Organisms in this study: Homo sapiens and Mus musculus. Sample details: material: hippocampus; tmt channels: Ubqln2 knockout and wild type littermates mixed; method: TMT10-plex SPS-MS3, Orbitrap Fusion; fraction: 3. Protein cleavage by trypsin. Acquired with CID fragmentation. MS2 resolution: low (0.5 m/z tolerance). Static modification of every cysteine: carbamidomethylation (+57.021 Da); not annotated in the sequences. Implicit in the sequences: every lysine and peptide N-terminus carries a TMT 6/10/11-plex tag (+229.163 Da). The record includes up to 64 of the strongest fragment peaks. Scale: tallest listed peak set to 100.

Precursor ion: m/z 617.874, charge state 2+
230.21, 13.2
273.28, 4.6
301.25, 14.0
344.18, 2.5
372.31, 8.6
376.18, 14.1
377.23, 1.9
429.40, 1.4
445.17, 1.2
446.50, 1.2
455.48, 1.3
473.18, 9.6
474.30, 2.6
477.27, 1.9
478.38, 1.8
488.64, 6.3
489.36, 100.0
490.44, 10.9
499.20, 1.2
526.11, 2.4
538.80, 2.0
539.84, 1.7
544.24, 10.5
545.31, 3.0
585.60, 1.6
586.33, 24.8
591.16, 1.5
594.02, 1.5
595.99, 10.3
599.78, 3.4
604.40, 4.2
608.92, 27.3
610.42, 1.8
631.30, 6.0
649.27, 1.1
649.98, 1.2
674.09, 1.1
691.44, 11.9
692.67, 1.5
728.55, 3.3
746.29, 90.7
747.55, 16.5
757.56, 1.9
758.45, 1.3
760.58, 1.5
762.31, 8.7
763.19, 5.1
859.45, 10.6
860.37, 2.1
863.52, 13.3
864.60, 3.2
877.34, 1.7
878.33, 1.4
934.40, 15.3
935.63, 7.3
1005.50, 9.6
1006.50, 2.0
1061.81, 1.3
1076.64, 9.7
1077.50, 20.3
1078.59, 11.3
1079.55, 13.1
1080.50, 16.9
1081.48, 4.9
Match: AATASDIK
Probability: 99%
Mods: only the fixed ones; Chemical formula: C48[13C]8H97N11[15N]2O17; Backbone bonds with an ion: 7 of 7; Species: Mus musculus; Stretches of unproven order: none
Ion assignments: a1 (273.28), b1 (301.25), a2 (344.18), b2 (372.31), y1 (376.18), y1 isotope (377.23), b3 (473.18), b3 isotope (474.30), y2 (489.36), y2 isotope (490.44), b4-H2O (526.11), b4 (544.24), b4 isotope (545.31), y3-H2O (586.33), y3 (604.40), precursor-H2O++ (608.92), b5 (631.30), y4 (691.44), b6 (746.29), y5 (762.31), y5 isotope (763.19), b7 (859.45), b7 isotope (860.37), y6 (863.52), y6 isotope (864.60), y7 (934.40)